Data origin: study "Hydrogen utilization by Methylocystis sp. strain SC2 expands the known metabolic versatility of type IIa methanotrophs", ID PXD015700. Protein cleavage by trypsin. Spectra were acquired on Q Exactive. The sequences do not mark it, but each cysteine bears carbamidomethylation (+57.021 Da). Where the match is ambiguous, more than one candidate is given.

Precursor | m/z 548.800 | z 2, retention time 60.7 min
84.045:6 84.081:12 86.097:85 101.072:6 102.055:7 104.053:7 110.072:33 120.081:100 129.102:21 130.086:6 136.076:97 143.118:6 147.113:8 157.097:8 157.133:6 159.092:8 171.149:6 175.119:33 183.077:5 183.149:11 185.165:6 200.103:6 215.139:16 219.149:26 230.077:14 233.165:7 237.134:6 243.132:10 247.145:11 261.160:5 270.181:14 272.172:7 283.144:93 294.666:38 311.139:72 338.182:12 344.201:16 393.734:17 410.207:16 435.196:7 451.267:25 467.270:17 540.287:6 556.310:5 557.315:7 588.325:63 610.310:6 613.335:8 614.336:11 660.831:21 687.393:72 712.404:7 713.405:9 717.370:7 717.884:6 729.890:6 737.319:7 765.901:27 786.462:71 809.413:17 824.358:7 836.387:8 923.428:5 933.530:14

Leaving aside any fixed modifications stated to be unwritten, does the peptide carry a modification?
No.

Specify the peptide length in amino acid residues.
8 residues in total.

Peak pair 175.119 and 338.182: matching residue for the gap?
The match is tyrosine (Y): gap 163.063, residue mass 163.063.

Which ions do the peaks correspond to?
175.119 = y1, 338.182 = y2, 451.267 = y3, 588.325 = y4, 294.666 = y4^2, 687.393 = y5, 344.201 = y5^2, 786.462 = y6, 393.734 = y6^2, 933.530 = y7, 467.270 = y7^2, 311.139 = b2, 410.207 = b3, 283.144 = a2, 540.287 = parent-NH3^2, 219.149 = int(FV-CO), 237.134 = int(VH), 247.145 = int(FV), 86.097 = L/I immonium, 110.072 = H immonium, 120.081 = F immonium, 136.076 = Y immonium

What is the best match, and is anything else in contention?
YFVVHLYR
Certainty: 99%
Other candidates: none in contention